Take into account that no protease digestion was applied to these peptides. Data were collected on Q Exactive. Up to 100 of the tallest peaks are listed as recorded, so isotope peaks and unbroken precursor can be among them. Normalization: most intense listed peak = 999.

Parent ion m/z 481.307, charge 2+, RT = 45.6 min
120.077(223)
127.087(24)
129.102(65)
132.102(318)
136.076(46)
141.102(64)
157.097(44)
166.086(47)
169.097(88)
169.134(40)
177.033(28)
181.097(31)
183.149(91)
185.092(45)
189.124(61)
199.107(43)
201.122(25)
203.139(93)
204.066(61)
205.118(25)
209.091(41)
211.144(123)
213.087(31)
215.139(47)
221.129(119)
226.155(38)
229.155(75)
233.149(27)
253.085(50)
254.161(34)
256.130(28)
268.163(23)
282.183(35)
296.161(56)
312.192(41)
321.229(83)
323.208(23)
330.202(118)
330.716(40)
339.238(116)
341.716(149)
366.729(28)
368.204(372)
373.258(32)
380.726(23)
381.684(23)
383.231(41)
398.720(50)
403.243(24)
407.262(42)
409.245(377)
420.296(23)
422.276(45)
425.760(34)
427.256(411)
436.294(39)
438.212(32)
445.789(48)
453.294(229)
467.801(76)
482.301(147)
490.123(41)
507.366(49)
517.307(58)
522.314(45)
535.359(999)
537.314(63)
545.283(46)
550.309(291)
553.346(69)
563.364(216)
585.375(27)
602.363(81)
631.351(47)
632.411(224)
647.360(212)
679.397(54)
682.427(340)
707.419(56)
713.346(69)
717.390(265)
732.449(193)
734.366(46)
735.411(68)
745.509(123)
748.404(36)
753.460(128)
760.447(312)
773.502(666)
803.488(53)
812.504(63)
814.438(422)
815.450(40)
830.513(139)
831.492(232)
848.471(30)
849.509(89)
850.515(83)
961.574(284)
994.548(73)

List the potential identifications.
KPLPVPPTL
Estimated confidence: firm

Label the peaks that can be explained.
y(1) 132.102; y(2)-H2O 215.139; b(2) 226.155; y(2) 233.149; int PPT 296.161; y(3)-H2O 312.192; b(3)-H2O 321.229; y(3) 330.202; b(3) 339.238; int PLPV 407.262; y(4)-H2O 409.245; y(4) 427.256; b(4) 436.294; a(5) 507.366; b(5) 535.359; b(6) 632.411; b(8)-H2O 812.504; b(8) 830.513

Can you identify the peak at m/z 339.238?
m/z 339.238 is due to b(3), that is, the first 3 residues (KPL), charge 1+.

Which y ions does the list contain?
y1, y2, y3 and y4.

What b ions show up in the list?
b2, b3, b4, b5, b6 and b8.

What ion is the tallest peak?
You are looking at b(5) at m/z 535.359, which corresponds to the first 5 residues (KPLPV), charge 1+.